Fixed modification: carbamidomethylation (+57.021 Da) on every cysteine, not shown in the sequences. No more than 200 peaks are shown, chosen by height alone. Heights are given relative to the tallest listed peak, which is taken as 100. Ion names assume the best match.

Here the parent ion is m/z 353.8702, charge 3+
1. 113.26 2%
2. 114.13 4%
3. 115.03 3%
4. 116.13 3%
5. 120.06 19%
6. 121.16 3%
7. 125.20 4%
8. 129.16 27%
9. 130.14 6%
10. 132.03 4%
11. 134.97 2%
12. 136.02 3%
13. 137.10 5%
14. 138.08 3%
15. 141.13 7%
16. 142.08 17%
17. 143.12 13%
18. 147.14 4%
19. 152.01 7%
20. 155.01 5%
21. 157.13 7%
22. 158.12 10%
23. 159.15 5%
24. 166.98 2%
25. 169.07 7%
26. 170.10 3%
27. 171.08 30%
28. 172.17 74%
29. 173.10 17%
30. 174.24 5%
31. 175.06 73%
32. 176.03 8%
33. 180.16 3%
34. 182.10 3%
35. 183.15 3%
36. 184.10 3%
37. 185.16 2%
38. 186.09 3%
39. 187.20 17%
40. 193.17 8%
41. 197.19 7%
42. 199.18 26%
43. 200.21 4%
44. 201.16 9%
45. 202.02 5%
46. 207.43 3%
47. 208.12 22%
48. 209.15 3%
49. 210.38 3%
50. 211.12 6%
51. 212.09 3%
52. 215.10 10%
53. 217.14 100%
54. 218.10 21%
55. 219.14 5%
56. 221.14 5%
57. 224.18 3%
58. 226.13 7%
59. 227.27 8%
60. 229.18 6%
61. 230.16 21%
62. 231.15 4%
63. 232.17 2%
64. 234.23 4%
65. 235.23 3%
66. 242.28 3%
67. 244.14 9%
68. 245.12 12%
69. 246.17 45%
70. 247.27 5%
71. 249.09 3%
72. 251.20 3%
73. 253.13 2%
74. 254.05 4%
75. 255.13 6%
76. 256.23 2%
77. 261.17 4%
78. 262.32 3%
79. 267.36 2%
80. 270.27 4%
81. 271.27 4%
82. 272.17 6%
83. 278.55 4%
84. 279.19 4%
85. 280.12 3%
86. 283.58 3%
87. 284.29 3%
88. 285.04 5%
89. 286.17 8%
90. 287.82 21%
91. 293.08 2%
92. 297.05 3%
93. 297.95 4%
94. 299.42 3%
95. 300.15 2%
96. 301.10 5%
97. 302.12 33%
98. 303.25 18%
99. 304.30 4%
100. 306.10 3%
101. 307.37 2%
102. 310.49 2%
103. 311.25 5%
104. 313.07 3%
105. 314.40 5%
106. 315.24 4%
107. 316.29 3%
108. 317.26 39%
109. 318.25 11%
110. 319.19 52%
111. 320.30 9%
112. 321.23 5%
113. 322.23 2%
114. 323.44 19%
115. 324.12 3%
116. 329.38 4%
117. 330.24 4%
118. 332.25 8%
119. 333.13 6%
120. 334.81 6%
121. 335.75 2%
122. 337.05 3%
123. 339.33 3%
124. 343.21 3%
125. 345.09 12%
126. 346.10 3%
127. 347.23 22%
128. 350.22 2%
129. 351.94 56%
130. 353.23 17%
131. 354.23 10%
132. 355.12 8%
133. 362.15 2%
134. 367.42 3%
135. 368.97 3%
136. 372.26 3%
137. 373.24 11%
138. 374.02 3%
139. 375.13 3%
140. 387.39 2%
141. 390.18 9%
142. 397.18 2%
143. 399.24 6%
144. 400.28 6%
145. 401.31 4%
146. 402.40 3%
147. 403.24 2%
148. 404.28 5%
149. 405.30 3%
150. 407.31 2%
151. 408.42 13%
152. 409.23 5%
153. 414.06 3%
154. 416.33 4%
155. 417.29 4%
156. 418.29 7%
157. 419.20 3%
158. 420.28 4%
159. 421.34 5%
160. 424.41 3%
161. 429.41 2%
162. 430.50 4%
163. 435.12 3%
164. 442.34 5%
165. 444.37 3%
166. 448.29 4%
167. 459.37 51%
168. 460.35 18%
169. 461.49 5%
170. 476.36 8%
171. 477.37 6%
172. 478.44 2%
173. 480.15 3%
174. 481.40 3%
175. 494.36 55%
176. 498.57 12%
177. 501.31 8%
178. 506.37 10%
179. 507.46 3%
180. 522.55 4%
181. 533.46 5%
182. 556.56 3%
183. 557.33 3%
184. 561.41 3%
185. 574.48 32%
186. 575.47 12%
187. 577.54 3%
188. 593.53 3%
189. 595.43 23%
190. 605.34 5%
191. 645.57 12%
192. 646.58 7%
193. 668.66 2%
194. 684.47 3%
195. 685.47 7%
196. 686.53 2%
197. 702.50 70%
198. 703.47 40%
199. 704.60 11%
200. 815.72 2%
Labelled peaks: 175.06 = y(1)+ +R | 303.25 = y(2)+ +K | 459.37 = y(4)+ +GV | 574.48 = y(5)+ +D | 287.82 = y(5)++ | 645.57 = y(6)+ +A | 323.44 = y(6)++ | 702.50 = y(7)+ +G | 408.42 = y(8)++ +I | 245.12 = b(2)+ +MI | 158.12 = y(1)-NH3+ | 227.27 = b(2)-H2O+ | 217.14 = a(2)+ | 460.35 = y(4)+ iso1 | 575.47 = y(5)+ iso1 | 703.47 = y(7)+ iso1
Best match: MIIGADGVKR, 0.99
Mods: none | Chemical formula: C45H82N14O13S | Calculated mass: 1058.5906 Da | Precursor error: -1.8 ppm | Intensity explained: 27% | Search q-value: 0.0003

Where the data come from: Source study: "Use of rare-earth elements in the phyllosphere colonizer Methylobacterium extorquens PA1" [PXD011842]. Source organism: Methylorubrum extorquens PA1. The sample: strain: PA1; material: bacterial cells. Proteolysis: trypsin. The mass spectrometer used was Orbitrap Fusion, with HCD as the fragmentation method. The fragment scans are low resolution (about ±0.5 m/z).